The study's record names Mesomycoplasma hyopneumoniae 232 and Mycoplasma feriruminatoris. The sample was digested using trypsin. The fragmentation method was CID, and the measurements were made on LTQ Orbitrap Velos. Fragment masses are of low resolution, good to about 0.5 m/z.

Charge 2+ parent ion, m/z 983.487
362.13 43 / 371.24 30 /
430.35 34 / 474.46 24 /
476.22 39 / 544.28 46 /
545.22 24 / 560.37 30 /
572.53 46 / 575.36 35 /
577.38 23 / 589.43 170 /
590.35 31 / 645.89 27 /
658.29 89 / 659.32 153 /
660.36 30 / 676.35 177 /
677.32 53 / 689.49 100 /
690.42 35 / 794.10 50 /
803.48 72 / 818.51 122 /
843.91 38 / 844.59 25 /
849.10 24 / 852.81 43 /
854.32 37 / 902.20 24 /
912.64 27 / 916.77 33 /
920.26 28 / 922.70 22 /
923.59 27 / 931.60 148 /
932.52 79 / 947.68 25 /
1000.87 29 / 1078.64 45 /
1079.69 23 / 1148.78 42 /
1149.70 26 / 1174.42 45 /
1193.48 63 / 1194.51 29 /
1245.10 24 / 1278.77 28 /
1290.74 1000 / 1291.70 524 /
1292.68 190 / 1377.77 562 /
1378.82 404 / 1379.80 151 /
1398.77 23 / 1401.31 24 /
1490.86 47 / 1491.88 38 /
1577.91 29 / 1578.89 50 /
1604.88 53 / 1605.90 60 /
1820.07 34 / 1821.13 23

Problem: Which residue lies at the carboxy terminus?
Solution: It is lysine (K).

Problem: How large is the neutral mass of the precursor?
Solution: Mass (neutral) 1964.959 Da, computed as (m/z − 1.00728) × 2.

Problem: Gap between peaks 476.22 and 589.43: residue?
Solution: The observed gap, 113.21, agrees with the residue mass of leucine or isoleucine (L/I), 113.08.

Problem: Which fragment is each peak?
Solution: 575.36 -> y4, 689.49 -> y5, 818.51 -> y6, 931.60 -> y7, 1078.64 -> y8, 1290.74 -> y10, 645.89 -> y10(2+), 1377.77 -> y11, 1490.86 -> y12, 1604.88 -> y13, 362.13 -> b3, 476.22 -> b4, 589.43 -> b5, 676.35 -> b6, 1148.78 -> b10, 1577.91 -> b13, 1820.07 -> b15, 371.24 -> y3-H2O, 658.29 -> b6-H2O, 659.32 -> b6-NH3, 590.35 -> b5 isotope, 660.36 -> b6-NH3 isotope, 677.32 -> b6 isotope, 690.42 -> y5 isotope, 932.52 -> y7 isotope, 1079.69 -> y8 isotope, 1149.70 -> b10 isotope, 1291.70 -> y10 isotope, 1378.82 -> y11 isotope, 1491.88 -> y12 isotope, 1605.90 -> y13 isotope, 1821.13 -> b15 isotope

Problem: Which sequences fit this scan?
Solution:
#1 DFVNLSPDFLENWEIK - 99%

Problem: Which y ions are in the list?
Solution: y4, y5, y6, y7, y8, y10, y11, y12 and y13.